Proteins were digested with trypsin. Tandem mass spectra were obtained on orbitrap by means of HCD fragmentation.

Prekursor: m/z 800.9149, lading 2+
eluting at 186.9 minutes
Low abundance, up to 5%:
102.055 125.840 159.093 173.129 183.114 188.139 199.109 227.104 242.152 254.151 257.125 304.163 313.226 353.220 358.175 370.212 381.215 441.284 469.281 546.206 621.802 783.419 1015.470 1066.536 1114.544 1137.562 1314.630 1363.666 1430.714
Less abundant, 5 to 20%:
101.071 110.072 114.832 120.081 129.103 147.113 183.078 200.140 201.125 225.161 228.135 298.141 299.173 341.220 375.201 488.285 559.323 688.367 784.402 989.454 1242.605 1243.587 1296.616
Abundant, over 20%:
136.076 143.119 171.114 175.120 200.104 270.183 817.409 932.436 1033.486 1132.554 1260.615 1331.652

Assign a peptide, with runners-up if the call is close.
{"GLVAQVTDEEALAER": 0.99}

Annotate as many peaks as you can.
175.120 [y1], 304.163 [y2], 375.201 [y3], 488.285 [y4], 559.323 [y5], 688.367 [y6], 817.409 [y7], 932.436 [y8], 1033.486 [y9], 1132.554 [y10], 1260.615 [y11], 1331.652 [y12], 1430.714 [y13], 171.114 [b2], 270.183 [b3], 341.220 [b4], 469.281 [b5], 358.175 [y3-NH3], 1015.470 [y9-H2O], 1114.544 [y10-H2O], 1242.605 [y11-H2O], 1243.587 [y11-NH3], 621.802 [y11-H2O++], 1314.630 [y12-NH3], 143.119 [a2], 313.226 [a4], 441.284 [a5], 173.129 [int VT-CO], 183.114 [int VT-H2O], 200.104 [int AQ], 200.140 [int QV-CO], 201.125 [int VT], 228.135 [int QV], 299.173 [int VAQ], 101.071 [Q immonium], 102.055 [E immonium]

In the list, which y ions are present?
y1, y2, y3, y4, y5, y6, y7, y8, y9, y10, y11, y12 and y13.

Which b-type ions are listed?
b2, b3, b4 and b5.

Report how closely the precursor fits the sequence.
With a calculated m/z of 800.9125, the error comes to +3.0 ppm.